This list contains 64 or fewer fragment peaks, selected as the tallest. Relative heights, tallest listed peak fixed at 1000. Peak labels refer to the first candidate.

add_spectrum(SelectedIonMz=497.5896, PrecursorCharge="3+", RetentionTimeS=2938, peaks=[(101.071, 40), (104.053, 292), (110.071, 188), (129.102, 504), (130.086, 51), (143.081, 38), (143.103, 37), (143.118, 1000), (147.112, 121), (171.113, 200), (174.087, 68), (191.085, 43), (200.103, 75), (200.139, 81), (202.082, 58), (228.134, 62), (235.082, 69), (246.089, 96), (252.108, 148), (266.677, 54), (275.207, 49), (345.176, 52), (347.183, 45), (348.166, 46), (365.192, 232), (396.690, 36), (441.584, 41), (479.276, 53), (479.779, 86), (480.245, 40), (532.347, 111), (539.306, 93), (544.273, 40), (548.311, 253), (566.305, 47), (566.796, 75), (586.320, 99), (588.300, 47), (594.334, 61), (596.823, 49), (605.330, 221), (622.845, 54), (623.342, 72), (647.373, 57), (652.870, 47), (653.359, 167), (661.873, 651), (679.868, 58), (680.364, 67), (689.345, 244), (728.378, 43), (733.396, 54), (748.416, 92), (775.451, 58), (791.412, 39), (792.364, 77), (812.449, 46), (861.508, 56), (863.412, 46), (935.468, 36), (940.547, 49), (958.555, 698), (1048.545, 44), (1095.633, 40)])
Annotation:
* 147.11 = y1
* 689.35 = y7
* 345.18 = y7^2
* 566.80 = y11^2
* 623.34 = y12^2
* 680.36 = y13^2
* 246.09 = b2
* 129.10 = y1-H2O
* 130.09 = y1-NH3
* 104.05 = imm. M
Best hit: MNLSN(+0.98)LKPAEGSTK (confidence 0.45); or MNLSNLKPAEGSTK selected as M+1 (confidence 0.15); or MN(+0.98)LSNLKPAEGSTK (confidence 0.10)
Precursor neutral mass: 1489.747 Da

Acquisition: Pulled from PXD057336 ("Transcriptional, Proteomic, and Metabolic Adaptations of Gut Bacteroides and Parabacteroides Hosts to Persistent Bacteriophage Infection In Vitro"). The study asks how gut Bacteroides and Parabacteroides hosts adapt to persistent phage infection (crAss-like and other phages), allowing phage and host to coexist. Four phage-host pairs were serially co-cultured with phage, or without phage as controls, for 5 days in FAB medium, with 4 biological replicates each. Cell pellets and culture supernatants were collected at mid-log phase on day 5 for proteomics. Protease: trypsin. Spectra from Orbitrap Exploris 480, fragmentation method HCD.